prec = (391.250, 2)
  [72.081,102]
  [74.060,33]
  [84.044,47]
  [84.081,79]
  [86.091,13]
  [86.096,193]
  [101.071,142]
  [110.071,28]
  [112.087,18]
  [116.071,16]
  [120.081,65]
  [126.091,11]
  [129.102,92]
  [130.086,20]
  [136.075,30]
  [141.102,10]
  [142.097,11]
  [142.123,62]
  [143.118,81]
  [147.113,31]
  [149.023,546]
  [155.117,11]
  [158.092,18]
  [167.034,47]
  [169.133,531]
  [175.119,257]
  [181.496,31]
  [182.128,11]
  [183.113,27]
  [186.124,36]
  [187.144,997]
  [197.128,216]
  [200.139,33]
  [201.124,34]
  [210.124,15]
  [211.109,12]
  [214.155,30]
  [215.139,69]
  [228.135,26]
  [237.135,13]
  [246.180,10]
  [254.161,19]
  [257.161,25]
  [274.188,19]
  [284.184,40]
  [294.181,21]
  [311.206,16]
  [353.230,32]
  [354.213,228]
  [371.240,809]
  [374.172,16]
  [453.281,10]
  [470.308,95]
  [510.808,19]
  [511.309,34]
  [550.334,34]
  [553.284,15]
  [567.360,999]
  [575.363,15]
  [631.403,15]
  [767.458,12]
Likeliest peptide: TIPVPVR - very strong
Formula: C36H64N10O9
Backbone bonds with an ion: 5 of 6
Source protein: Choline transporter-like protein (TGME49_220930, S8FAW6)
Neutral mass: 780.485 Da
Order taken from the database: T1-I2
Fragment assignments:
  [72.081,102] immonium V
  [74.060,33] a1
  [84.044,47] unassigned
  [84.081,79] unassigned
  [86.091,13] unassigned
  [86.096,193] immonium L/I
  [101.071,142] unassigned
  [110.071,28] unassigned
  [112.087,18] immonium R-NH3
  [116.071,16] unassigned
  [120.081,65] unassigned
  [126.091,11] unassigned
  [129.102,92] unassigned
  [130.086,20] unassigned
  [136.075,30] unassigned
  [141.102,10] unassigned
  [142.097,11] unassigned
  [142.123,62] unassigned
  [143.118,81] unassigned
  [147.113,31] unassigned
  [149.023,546] unassigned
  [155.117,11] unassigned
  [158.092,18] y1-NH3
  [167.034,47] unassigned
  [169.133,531] unassigned
  [175.119,257] y1
  [181.496,31] unassigned
  [182.128,11] unassigned
  [183.113,27] unassigned
  [186.124,36] unassigned
  [187.144,997] a2
  [197.128,216] b2-H2O
  [200.139,33] unassigned
  [201.124,34] unassigned
  [210.124,15] unassigned
  [211.109,12] unassigned
  [214.155,30] unassigned
  [215.139,69] b2
  [228.135,26] unassigned
  [237.135,13] unassigned
  [246.180,10] unassigned
  [254.161,19] unassigned
  [257.161,25] y2-NH3
  [274.188,19] y2
  [284.184,40] y5^2
  [294.181,21] b3-H2O
  [311.206,16] unassigned
  [353.230,32] y3-H2O
  [354.213,228] y3-NH3
  [371.240,809] y3
  [374.172,16] unassigned
  [453.281,10] y4-NH3
  [470.308,95] y4
  [510.808,19] unassigned
  [511.309,34] unassigned
  [550.334,34] y5-NH3
  [553.284,15] unassigned
  [567.360,999] y5
  [575.363,15] unassigned
  [631.403,15] unassigned
  [767.458,12] unassigned

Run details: The sample originates from Toxoplasma gondii ME49. Experimental condition: strain: ME49; extract: in-gel tryptic digest. Digestion: trypsin. Run on Orbitrap Eclipse.